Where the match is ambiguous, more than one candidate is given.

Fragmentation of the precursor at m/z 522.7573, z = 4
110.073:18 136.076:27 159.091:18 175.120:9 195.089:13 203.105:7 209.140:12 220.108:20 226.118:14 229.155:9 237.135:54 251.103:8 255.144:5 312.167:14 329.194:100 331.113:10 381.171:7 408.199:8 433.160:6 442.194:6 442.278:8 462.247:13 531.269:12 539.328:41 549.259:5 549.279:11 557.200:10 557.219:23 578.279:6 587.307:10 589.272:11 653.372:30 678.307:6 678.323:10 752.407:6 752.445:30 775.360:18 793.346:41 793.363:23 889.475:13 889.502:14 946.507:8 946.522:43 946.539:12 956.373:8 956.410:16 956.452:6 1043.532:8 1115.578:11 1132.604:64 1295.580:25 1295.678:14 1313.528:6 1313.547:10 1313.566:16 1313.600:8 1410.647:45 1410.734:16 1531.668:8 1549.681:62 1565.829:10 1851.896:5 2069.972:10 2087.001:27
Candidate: VHPQSEDYWGHVNPIGPR (confident, 99%)
Bonds covered: 14 of 17
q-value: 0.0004
Protein match: UDP-glucuronic acid decarboxylase 1 (UXS1, Q8NBZ7)
Position in protein: 211-228
Organism: Homo sapiens
Neutral mass: 2087.000 Da
Interpreted peaks: 175.120 (y1 +R), 329.194 (y3 +GP), 442.278 (y4 +I), 539.328 (y5 +P), 653.372 (y6 +N), 752.445 (y7 +V), 889.502 (y8 +H), 946.522 (y9 +G), 1132.604 (y10 +W), 1295.678 (y11 +Y), 1851.896 (y16), 237.135 (b2 +VH), 462.247 (b4 +PQ), 549.279 (b5 +S), 678.323 (b6 +E), 793.346 (b7 +D), 956.410 (b8 +Y), 1549.681 (b13), 255.144 (y2-NH3), 312.167 (y3-NH3), 1115.578 (y10-NH3), 531.269 (b5-H2O), 1531.668 (b13-H2O), 209.140 (a2), 195.089 (int. GH), 226.118 (int. PQ), 381.171 (int. WGH), 408.199 (int. GHVN), 442.194 (int. PQSE), 557.219 (int. PQSED), 110.073 (immonium H), 136.076 (immonium Y), 159.091 (immonium W)

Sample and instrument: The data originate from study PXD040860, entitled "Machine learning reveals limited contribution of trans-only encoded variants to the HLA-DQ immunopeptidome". The sample was obtained from Homo sapiens. Conditions of this sample: run type: fraction series; strain: IHW09090; material: HLA-homozygous B lymphoblastoid cells; medium: RPMI with 15% fetal bovine serum and sodium pyruvate; extract: HLA-DQ-bound peptides (SPVL3 antibody affinity eluate); fraction: RP-HPLC fraction 20. These are peptides measured without any protease digest. Instrument of acquisition: TripleTOF 5600.